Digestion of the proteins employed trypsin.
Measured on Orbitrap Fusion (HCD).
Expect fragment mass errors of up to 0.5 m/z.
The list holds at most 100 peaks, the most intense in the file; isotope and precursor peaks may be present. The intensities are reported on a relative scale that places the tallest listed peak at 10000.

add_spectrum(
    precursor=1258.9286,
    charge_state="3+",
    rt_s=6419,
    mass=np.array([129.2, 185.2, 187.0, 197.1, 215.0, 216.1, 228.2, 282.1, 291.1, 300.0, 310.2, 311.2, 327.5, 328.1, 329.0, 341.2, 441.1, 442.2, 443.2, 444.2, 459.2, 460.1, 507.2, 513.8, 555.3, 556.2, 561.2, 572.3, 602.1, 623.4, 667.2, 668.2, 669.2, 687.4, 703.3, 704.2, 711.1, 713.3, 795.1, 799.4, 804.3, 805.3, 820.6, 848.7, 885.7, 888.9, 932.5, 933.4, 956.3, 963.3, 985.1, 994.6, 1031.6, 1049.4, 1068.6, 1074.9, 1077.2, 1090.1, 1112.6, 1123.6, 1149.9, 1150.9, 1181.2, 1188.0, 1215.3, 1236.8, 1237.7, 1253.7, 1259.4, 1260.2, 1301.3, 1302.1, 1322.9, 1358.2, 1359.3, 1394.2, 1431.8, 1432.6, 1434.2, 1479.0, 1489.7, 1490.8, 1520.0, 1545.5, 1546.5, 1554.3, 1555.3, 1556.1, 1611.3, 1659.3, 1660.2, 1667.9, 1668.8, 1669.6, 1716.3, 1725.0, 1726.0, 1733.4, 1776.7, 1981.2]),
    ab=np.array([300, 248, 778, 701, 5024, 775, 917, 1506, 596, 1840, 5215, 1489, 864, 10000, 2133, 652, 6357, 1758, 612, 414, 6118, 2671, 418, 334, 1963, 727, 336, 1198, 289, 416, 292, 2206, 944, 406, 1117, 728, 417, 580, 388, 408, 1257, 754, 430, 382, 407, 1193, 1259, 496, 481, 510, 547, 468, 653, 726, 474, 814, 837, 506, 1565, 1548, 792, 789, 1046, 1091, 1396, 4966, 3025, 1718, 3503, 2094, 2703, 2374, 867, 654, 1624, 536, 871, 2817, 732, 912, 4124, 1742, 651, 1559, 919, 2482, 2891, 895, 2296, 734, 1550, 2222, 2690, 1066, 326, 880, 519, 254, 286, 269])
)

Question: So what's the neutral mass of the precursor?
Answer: The m/z less the proton mass (1.00728), all multiplied by 3, is 3773.764 Da.

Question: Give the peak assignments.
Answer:
- 291.1: y3
- 459.2: y5
- 572.3: y6
- 703.3: y7
- 804.3: y8
- 932.5: y9
- 713.3: y13(2+)
- 1776.7: y16
- 888.9: y16(2+)
- 1123.6: y20(2+)
- 1188.0: y21(2+)
- 1236.8: y22(2+)
- 1301.3: y23(2+)
- 1432.6: y25(2+)
- 1489.7: y26(2+)
- 1554.3: y27(2+)
- 1667.9: y29(2+)
- 215.0: b2
- 328.1: b3
- 441.1: b4
- 555.3: b5
- 668.2: b6
- 1181.2: b31(3+)
- 197.1: b2-18
- 310.2: b3-18
- 187.0: a2
- 556.2: b5 13C
- 669.2: b6 13C
- 805.3: y8 13C

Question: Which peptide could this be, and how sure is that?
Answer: (+42.01)-ATLLNLEDFDEPETRPDTSYYNTDKTMLPAGSK, 99%

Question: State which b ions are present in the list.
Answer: b2, b3, b4, b5, b6 and b31.

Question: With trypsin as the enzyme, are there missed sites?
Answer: Yes, 1; the enzyme did not cut after K25.

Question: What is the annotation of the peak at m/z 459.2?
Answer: At m/z 459.2 the ion is y5, which denotes the last 5 residues (PAGSK), charge 1+.